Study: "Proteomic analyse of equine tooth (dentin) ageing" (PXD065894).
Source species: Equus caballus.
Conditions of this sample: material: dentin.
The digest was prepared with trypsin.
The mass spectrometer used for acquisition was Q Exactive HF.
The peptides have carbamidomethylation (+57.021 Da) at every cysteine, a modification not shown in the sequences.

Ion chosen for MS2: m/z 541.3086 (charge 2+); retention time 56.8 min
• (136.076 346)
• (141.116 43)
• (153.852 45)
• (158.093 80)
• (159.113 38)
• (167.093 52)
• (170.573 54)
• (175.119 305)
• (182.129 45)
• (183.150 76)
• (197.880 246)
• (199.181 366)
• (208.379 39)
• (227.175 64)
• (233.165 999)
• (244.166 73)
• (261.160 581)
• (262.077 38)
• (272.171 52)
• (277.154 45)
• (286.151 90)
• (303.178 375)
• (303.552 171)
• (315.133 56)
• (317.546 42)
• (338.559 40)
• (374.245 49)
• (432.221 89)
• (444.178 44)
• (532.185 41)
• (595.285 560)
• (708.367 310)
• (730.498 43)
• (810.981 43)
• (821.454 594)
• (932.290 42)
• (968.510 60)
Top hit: LFLIYEQR
Confidence: 0.99
PTMs: none; Share of listed intensity explained: 78%; Bonds covered: 6 of 7; Species: Equus caballus; Measured neutral mass: 1080.603 Da; Cleavage: one end was not made by the enzyme; Order not fixed by the main ion series: L1-F2
Identified fragments: y1 175.119 | y2 303.178 | y3 432.221 | y4 595.285 | y5 708.367 | y6 821.454 | b2 261.160 | b3 374.245 | y1-NH3 158.093 | y2-NH3 286.151 | a2 233.165 | int(LI-CO) 199.181 | int(LI) 227.175 | int(IY) 277.154 | Imm-Y 136.076